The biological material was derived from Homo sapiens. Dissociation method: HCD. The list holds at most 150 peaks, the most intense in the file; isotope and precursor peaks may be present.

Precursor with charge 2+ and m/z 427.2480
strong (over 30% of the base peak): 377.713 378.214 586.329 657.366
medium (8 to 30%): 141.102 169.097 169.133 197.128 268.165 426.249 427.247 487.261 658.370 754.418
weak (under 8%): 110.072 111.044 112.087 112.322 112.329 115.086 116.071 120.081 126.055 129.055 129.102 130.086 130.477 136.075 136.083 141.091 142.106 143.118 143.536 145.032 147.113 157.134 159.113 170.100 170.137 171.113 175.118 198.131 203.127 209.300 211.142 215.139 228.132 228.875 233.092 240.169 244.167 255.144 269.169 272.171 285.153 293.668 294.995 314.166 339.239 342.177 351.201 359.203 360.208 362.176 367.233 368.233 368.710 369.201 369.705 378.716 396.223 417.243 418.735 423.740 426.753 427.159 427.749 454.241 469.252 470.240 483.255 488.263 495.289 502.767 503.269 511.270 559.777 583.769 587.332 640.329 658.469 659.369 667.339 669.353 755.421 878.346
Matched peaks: y1 at 175.118, y2 at 272.171, y3 at 359.203, y4 at 487.261, y5 at 586.329, y5++ at 293.668, y6 at 657.366, y7 at 754.418, y7++ at 377.713, b2 at 197.128, b3 at 268.165, b4 at 367.233, b5 at 495.289, y2-NH3 at 255.144, y3-NH3 at 342.177, y4-H2O at 469.252, y4-NH3 at 470.240, y5-NH3++ at 285.153, y7-H2O++ at 368.710, y7-NH3++ at 369.201, a2 at 169.133, a3 at 240.169, a4 at 339.239, p-NH3++ at 418.735, p++ at 427.247, PA-CO internal at 141.102, AV-CO internal at 143.118, PA internal at 169.097, AV internal at 171.113, VQ internal at 228.132, PAVQ internal at 396.223, PAVQS internal at 483.255, imm. R-NH3 at 112.087, PA-CO internal isotope at 142.106, PA internal isotope at 170.100, a2 isotope at 170.137, b2 isotope at 198.131, b3 isotope at 269.169, y3 isotope at 360.208, y7-NH3++ isotope at 369.705, y7++ isotope at 378.214, y7++ 2nd isotope at 378.716, p++ isotope at 427.749, y4 isotope at 488.263, y5 isotope at 587.332, y6 isotope at 658.370, y6 2nd isotope at 659.369, y7 isotope at 755.421
First choice: VPAVQSPR
Match confidence: 99%
Other possibilities: none
Chemical formula: C37H64N12O11
Monoisotopic mass: 852.4818 Da
Precursor error: -0.4 ppm
Order not shown by the fragments: none